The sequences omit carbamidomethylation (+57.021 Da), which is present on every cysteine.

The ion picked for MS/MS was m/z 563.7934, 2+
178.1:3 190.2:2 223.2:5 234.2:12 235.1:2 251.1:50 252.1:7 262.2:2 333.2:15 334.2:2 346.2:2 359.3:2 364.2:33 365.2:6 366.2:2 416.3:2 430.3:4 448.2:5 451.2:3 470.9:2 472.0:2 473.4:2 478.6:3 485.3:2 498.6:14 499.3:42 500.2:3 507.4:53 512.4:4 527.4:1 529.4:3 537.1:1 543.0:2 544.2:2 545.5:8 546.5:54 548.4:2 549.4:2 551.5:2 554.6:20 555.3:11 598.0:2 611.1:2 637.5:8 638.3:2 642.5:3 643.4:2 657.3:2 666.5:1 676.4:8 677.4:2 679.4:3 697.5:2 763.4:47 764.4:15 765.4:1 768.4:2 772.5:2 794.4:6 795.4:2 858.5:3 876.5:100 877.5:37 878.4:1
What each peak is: 876.5 -> y8 | 507.4 -> y9(2+) | 251.1 -> b2 | 763.4 -> y7 | 877.5 -> y8 M+1 | 364.2 -> b3 | 554.6 -> precursor-H2O(2+) | 333.2 -> y3 | 764.4 -> y7 M+1 | 234.2 -> b2-NH3 | 676.4 -> y6 | 365.2 -> b3 M+1 | 794.4 -> b7 | 223.2 -> a2 | 448.2 -> y4 | 679.4 -> b6 | 451.2 -> b4 | 858.5 -> y8-H2O | 346.2 -> b3-H2O | 795.4 -> b7 M+1 | 262.2 -> y2 | 677.4 -> y6 M+1
Matches:
#1 LHLSDLDASR (99%)
Molecular formula: C47H79N15O17; Calculated mass: 1125.5778 Da; Share of listed intensity explained: 67%; Bond coverage: 7 of 9; Protein match: Uncharacterized protein (CHLRE_12g549852v5, A0A2K3D735); Measured neutral mass: 1125.572 Da

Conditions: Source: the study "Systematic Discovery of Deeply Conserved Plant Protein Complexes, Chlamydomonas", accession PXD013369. The specimen is from Chlamydomonas reinhardtii. Conditions of this sample: run type: fraction series; strain: UTEX 2337 (cell wall-less); material: whole cells; extract: nuclear extract (CelLytic PN kit); method: size exclusion fractionation (BioSep-SEC-s4000), Orbitrap Fusion; fraction: 34. Enzyme: trypsin. Fragment tolerance: 0.5 m/z.